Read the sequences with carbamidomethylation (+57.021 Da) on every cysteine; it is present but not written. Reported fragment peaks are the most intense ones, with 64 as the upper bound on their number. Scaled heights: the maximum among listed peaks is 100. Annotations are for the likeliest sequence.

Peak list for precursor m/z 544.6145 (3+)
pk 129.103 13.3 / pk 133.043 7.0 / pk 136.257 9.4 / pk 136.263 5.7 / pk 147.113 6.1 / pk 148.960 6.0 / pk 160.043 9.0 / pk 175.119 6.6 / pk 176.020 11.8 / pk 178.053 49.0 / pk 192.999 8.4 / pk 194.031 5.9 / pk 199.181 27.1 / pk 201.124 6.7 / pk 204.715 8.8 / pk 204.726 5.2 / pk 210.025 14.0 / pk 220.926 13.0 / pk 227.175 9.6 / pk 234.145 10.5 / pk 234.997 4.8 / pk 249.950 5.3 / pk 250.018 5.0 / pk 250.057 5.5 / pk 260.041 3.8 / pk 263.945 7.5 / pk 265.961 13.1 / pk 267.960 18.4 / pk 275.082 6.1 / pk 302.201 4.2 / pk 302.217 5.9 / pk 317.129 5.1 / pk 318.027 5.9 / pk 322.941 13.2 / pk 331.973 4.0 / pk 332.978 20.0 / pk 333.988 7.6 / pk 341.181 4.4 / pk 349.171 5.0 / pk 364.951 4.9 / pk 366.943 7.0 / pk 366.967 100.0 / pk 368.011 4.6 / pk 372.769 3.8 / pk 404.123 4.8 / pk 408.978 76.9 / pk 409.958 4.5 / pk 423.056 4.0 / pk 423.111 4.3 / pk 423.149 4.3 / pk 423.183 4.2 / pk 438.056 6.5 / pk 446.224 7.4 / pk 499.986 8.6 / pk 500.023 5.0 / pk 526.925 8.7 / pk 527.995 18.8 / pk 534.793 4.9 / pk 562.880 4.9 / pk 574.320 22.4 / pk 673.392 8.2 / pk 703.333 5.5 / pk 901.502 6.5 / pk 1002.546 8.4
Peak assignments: 147.11 (y(1)+); 234.15 (y(2)+); 349.17 (y(3)+); 574.32 (y(5)+); 673.39 (y(6)+); 901.50 (y(8)+); 1002.55 (y(9)+); 703.33 (y(12)++); 227.18 (b(2)+); 129.10 (y(1)-H2O+); 199.18 (a(2)+); 133.04 (imm(C(cam)))
Peptide call: LICNETVEVPKDSK (almost certain)
Formula: C69H118N18O25S
Theoretical neutral mass: 1630.8236 Da
Error: -1.2 ppm
Organism: Homo sapiens

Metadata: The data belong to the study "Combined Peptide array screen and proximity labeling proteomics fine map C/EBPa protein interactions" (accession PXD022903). The biological source of the sample is Homo sapiens. Enzyme used for proteolysis: trypsin. The peptide ions were fragmented by HCD.